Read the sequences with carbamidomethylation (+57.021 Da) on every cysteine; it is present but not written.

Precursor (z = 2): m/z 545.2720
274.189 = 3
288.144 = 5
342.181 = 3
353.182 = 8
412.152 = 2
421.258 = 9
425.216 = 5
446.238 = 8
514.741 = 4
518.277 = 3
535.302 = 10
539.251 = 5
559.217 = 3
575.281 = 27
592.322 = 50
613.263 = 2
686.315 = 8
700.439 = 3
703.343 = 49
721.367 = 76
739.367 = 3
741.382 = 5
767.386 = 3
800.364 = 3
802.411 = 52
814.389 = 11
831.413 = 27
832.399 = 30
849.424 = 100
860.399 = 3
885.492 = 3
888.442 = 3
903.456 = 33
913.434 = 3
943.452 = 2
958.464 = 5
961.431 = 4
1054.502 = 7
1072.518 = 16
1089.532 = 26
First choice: WTVQEAAER, 99%
Calculated mass: 1088.5251 Da | Explained intensity: 34% | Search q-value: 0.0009
Assigned peaks:
| m/z | ion |
|---|---|
| 288.144 | y5++ |
| 446.238 | y4 |
| 575.281 | y5 |
| 686.315 | y6-NH3 |
| 703.343 | y6 |
| 802.411 | y7 |
| 903.456 | y8 |
| 1089.532 | p |

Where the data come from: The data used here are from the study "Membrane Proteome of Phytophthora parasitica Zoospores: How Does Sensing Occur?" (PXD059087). Organism of origin: Phytophthora nicotianae. Peptides were generated by digestion with trypsin. Acquisition instrument: timsTOF Pro.